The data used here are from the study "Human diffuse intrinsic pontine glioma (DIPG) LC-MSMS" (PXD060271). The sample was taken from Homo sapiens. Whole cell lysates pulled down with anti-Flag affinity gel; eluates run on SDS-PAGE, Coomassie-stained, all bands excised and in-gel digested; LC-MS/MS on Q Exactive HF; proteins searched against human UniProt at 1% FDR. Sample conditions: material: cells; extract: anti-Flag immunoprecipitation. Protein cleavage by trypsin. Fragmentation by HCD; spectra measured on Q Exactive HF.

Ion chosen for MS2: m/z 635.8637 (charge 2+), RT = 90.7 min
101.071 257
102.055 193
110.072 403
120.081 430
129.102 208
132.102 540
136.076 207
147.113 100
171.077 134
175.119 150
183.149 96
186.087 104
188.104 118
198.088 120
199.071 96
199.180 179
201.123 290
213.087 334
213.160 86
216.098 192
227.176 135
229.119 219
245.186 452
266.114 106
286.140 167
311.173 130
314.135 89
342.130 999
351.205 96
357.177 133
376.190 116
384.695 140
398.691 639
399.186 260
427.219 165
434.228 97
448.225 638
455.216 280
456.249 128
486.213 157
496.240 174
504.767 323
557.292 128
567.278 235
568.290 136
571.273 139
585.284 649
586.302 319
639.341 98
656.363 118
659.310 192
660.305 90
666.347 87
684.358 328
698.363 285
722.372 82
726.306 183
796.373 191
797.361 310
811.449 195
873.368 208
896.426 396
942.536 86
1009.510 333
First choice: QSISNFHVLLL (80%)
Measured neutral mass: 1269.713 Da
Fragment matches: 101.071 [a1], 110.072 [immonium H], 120.081 [immonium F], 132.102 [y1], 188.104 [a2], 198.088 [b2-H2O], 199.071 [b2-NH3], 201.123 [internal SI], 213.160 [internal VL], 216.098 [b2], 227.176 [y2-H2O], 245.186 [y2], 311.173 [b3-H2O], 398.691 [b7-H2O++], 399.186 [b4-NH3], 448.225 [b8-H2O++], 486.213 [internal SNFH], 504.767 [b9-H2O++], 659.310 [b6-H2O], 660.305 [b6-NH3], 796.373 [b7-H2O], 797.361 [b7-NH3], 896.426 [b8-NH3], 942.536 [y8], 1009.510 [b9-NH3]